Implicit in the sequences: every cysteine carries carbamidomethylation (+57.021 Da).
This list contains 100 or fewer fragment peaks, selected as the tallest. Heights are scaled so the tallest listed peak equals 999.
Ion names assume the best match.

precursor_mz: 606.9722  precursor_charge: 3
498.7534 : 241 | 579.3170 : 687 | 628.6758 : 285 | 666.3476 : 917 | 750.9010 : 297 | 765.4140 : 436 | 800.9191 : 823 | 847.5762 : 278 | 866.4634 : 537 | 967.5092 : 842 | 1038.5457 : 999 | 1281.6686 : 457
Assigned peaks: 579.32 is y(5) | 666.35 is y(6) | 765.41 is y(7) | 866.46 is y(8) | 967.51 is y(9) | 1038.55 is y(10) | 1281.67 is y(12) | 800.92 is y(15) 2+
Proposed peptide: AM[Oxidation]TFADKATTVSPTYAK (99%)
Calculated mass: 1817.8870 Da
Precursor error: +4.3 ppm
Intensity explained: 84%
Bonds covered: 8 of 16
Residues whose order the peaks leave open: A1-M2, T3-A5, D6-K7, P13-K17

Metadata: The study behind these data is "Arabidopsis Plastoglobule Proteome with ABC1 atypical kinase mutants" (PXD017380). The sample analysed here came from Arabidopsis thaliana. Experimental condition: strain: Col-0; time: 2.5 weeks growth; medium: soil, 16 hour photoperiod. Enzyme: trypsin. Acquired on Q Exactive.